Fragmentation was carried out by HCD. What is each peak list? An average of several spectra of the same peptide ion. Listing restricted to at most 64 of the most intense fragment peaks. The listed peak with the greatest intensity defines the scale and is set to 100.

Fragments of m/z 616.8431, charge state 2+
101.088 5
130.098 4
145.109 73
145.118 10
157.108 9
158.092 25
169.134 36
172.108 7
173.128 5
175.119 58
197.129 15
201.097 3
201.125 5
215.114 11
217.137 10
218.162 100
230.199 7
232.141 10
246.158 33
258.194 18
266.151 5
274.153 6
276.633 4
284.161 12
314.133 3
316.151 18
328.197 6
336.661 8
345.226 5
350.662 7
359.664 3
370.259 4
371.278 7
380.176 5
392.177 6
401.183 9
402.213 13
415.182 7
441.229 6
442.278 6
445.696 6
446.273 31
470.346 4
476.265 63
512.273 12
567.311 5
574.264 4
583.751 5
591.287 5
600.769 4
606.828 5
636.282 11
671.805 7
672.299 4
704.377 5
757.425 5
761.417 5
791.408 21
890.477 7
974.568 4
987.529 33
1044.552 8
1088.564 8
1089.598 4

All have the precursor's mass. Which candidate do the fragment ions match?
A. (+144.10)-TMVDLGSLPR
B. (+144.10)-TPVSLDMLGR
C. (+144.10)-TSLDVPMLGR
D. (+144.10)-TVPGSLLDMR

Candidate B.

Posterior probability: 0.99
Peak annotations:
145.109,tag ion
157.108,y1-18
158.092,y1-17
169.134,int. PV-28
173.128,int. SL-28
175.119,y1
197.129,int. PV
201.125,int. SL
215.114,y2-17
218.162,a1
232.141,y2
246.158,b1
266.151,int. PVS-18
284.161,int. PVS
316.151,int. SLD
328.197,y3-17
345.226,y3
442.278,b3
476.265,y4
512.273,int. PVSLD
574.264,y5-17
591.287,y5
704.377,y6
757.425,b6
791.408,y7
890.477,y8
987.529,y9